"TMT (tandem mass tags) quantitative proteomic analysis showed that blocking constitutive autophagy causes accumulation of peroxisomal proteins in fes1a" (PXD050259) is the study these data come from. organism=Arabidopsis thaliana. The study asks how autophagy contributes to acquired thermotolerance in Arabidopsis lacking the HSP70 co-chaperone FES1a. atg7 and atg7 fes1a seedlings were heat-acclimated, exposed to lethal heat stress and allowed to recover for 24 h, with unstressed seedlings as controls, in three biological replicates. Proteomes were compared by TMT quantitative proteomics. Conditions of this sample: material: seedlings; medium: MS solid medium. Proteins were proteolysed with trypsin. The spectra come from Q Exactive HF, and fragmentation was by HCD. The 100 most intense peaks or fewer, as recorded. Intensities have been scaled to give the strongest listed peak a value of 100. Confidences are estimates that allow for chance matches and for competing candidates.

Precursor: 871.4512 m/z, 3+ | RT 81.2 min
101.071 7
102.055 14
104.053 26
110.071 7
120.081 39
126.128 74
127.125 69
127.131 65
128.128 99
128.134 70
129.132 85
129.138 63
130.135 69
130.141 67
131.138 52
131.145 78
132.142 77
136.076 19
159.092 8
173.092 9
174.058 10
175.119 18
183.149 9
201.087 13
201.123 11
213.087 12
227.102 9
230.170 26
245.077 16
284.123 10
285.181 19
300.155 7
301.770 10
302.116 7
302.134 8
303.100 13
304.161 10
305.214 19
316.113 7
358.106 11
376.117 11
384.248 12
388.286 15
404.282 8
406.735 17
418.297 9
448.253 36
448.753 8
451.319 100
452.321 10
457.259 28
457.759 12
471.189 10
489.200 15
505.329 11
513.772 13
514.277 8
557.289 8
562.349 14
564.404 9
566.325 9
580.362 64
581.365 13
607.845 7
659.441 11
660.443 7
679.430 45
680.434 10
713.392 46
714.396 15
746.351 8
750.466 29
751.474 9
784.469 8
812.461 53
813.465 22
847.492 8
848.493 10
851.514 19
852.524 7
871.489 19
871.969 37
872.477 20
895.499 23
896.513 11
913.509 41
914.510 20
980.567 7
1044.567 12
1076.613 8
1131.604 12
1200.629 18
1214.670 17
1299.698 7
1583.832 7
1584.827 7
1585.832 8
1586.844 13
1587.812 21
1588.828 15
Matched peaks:
451.319	y1 +K[TMTpro]
580.362	y2 +E
679.430	y3 +V
750.466	y4 +A
851.514	y5 +T
566.325	b3 +[TMTpro]-GFG
713.392	b4 +F
812.461	b5 +V
913.509	b6 +T
562.349	y2-H2O
895.499	b6-H2O
784.469	a5
173.092	int TA
201.087	int EA
201.123	int VT
245.077	int DE
284.123	int SVD-H2O
300.155	int AVE
302.134	int SVD
316.113	int DEA
102.055	imm. E
104.053	imm. M
120.081	imm. F
305.214	whole tag
126.128	reporter
127.125	reporter
127.131	reporter
128.128	reporter
128.134	reporter
129.132	reporter
129.138	reporter
130.135	reporter
130.141	reporter
131.138	reporter
131.145	reporter
132.142	reporter
452.321	y1 M+1
581.365	y2 M+1
680.434	y3 M+1
714.396	b4 M+1
751.474	y4 M+1
813.465	b5 M+1
852.524	y5 M+1
914.510	b6 M+1
Match: [TMTpro]-GFGFVTMSSVDEAETAVEK[TMTpro], probability 99%
Calculated mass: 2611.3337 Da | Error: -0.7 ppm | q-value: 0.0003 | Order not fixed by the main ion series: G1-G3, M7-E14